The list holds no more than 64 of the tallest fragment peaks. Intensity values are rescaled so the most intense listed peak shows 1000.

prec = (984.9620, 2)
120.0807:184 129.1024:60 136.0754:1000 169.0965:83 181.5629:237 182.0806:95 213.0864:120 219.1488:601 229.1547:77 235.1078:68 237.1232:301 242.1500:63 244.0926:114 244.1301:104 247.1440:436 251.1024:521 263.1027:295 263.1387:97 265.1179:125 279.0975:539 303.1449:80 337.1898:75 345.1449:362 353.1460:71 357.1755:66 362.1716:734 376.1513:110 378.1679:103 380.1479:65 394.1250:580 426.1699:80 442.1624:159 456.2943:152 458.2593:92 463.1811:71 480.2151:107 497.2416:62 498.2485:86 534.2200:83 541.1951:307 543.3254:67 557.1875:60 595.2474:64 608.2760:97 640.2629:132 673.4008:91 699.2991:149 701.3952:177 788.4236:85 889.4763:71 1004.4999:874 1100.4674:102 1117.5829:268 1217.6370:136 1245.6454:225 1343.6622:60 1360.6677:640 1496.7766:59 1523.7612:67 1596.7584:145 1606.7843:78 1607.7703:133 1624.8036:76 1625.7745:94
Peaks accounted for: {"182.0806": "y1 +Y", "345.1449": "y2 +Y", "456.2943": "b4", "543.3254": "b5 +S", "701.3952": "b7 +SA", "788.4236": "b8 +S", "889.4763": "b9 +T", "1004.4999": "b10 +D", "1117.5829": "b11 +L", "1245.6454": "b12 +Q", "1360.6677": "b13 +D", "1624.8036": "b15 +YT", "1343.6622": "b13-NH3", "1606.7843": "b15-H2O", "1607.7703": "b15-NH3", "673.4008": "a7", "357.1755": "internal-DLQ", "380.1479": "internal-DYT", "136.0754": "imm. Y"}
ID: SRIVSSASTDLQDYTYY - almost certain
Matched intensity: 37%
Backbone bonds with an ion: 11 of 16
Taxon: Homo sapiens
Neutral mass: 1967.909 Da
Order not shown by the fragments: S1-V4, S6-A7, Y14-T15

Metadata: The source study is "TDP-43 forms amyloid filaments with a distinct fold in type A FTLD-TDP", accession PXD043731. This sample is of Homo sapiens origin. Proteolysis: chymotrypsin. Recorded with HCD fragmentation (instrument: Orbitrap Eclipse).